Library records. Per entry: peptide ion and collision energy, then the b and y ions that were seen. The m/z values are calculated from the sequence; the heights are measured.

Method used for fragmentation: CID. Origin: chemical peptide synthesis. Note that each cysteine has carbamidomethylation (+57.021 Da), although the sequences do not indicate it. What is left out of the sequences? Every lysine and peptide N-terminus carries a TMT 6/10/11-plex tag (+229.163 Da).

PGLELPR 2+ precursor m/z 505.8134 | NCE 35
• (626.37,100) b4
• (385.26,68) y3
• (739.46,54) b5
• (627.38,33) y5
• (175.12,13) y1
• (836.51,11) b6
• (272.17,9) y2
• (684.40,9) y6
• (384.24,7) b2
• (514.30,5) y4

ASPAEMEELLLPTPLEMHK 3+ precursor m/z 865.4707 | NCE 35
• (1181.66,100) y8
• (591.33,39) y8^2
• (1074.50,24) b8
• (492.28,21) y6^2
• (685.37,21) b5
• (1413.75,21) b11
• (816.41,13) b6
• (983.55,13) y6
• (1300.67,12) b10
• (647.87,11) y9^2
• (1187.58,11) b9
• (1294.74,10) y9
• (513.33,6) y2
• (376.28,5) y1
• (945.45,5) b7
• (556.33,4) b4
• (644.38,4) y3
• (704.42,4) y10^2
• (1084.60,4) y7
• (1110.07,4) b18^2
• (388.24,3) b2
• (760.96,2) y11^2
• (773.42,2) y4
• (825.48,2) y12^2
• (1407.82,2) y10
• (542.80,1) y7^2
• (1611.85,1) b13

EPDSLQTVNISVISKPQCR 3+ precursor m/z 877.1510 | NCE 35
• (1030.08,100) y16^2
• (1136.12,92) y18^2
• (571.29,48) b3
• (560.26,45) y4
• (1035.60,41) b15^2
• (1004.55,36) y6
• (359.21,34) b1
• (1117.63,34) y7
• (1303.74,24) y9
• (771.41,23) b5
• (899.47,18) b6
• (658.32,14) b4
• (1213.63,13) b9
• (765.93,12) y11^2
• (917.52,12) y5
• (652.37,11) y9^2
• (1000.51,11) b7
• (1099.58,11) b8
• (815.47,10) y12^2
• (986.56,10) y15^2
• (1216.70,10) y8
• (559.32,9) y7^2
• (1228.17,9) b18^2
• (1530.86,9) y11
• (930.02,8) y14^2
• (608.86,7) y8^2
• (708.91,7) y10^2
• (865.99,6) y13^2
• (1416.82,5) y10
• (335.15,4) y2
• (502.78,3) y6^2
• (1148.15,3) b17^2
• (1326.71,3) b10
• (459.26,2) y5^2
• (1087.59,2) y17^2
• (1512.81,2) b12
• (1625.89,2) b13
• (1629.93,2) y12
• (1712.93,2) b14
• (1730.98,2) y13
• (456.27,1) b2
• (463.21,1) y3
• (1413.74,1) b11

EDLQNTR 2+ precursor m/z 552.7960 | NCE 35
• (474.24,100) b2
• (631.35,98) y5
• (715.38,27) b4
• (587.32,15) b3
• (746.38,14) y6
• (829.43,14) b5
• (359.21,11) b1
• (930.47,9) b6
• (373.69,5) y6^2
• (518.27,5) y4
• (175.12,4) y1
• (276.17,3) y2
• (390.21,3) y3
• (259.64,2) y4^2

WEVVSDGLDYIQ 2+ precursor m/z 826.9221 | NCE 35
• (743.43,100) b4
• (1506.77,66) b11
• (1393.68,52) b10
• (1230.62,50) b9
• (910.42,30) y8
• (1115.59,27) b8
• (644.36,23) b3
• (651.33,16) y5
• (945.49,14) b6
• (1009.48,11) y9
• (260.16,9) y2
• (538.25,7) y4
• (545.29,7) b2
• (708.36,7) y6
• (1002.51,7) b7
• (423.22,5) y3
• (416.25,2) b1
• (830.46,2) b5
• (1108.55,2) y10

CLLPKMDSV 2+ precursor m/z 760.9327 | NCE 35
• (658.88,100) b7^2
• (905.50,22) y6
• (616.37,17) b3
• (702.39,10) b8^2
• (503.28,9) b2
• (390.20,6) b1
• (1018.58,6) y7
• (535.84,5) b5^2
• (1131.66,5) y8
• (601.36,4) b6^2

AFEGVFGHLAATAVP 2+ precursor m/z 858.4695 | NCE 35
• (800.94,100) b14^2
• (751.40,23) b13^2
• (665.36,13) b11^2
• (715.89,8) b12^2
• (629.84,6) b10^2
• (594.32,4) b9^2
• (537.78,2) b8^2
• (733.41,1) b5
• (836.46,1) y9

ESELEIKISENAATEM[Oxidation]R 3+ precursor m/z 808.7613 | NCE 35
• (644.38,100) b7^2
• (1052.06,100) b15^2
• (700.92,67) b8^2
• (744.44,67) b9^2
• (937.40,67) y8
• (817.41,33) b5
• (987.54,33) b14^2

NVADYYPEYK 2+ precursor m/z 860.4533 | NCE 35
• (629.35,100) b4
• (765.43,83) y4
• (1091.56,75) y6
• (955.47,46) b6
• (792.41,31) b5
• (928.50,28) y5
• (539.34,27) y2
• (1277.63,23) y8
• (443.28,17) b2
• (344.21,15) b1
• (1181.57,15) b8
• (1206.59,15) y7
• (514.32,11) b3
• (376.28,9) y1
• (1376.69,8) y9
• (1344.63,6) b9
• (668.38,3) y3